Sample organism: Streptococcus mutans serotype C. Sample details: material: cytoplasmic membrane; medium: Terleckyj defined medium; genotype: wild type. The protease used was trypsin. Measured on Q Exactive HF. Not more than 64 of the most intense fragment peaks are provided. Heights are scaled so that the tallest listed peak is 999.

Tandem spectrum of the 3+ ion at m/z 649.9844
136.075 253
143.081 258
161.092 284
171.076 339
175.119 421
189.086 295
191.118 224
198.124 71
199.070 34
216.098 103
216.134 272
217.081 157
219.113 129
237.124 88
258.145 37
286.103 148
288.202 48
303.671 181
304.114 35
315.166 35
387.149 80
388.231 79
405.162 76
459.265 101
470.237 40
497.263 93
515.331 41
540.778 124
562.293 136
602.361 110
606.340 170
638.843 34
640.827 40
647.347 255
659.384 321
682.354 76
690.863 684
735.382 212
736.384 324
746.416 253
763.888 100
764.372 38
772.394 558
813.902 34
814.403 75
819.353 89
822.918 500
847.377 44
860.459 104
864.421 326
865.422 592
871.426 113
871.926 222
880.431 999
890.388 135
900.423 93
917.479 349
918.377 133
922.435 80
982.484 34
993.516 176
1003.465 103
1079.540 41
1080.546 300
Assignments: none
Match: unidentified
Precursor neutral mass: 1946.931 Da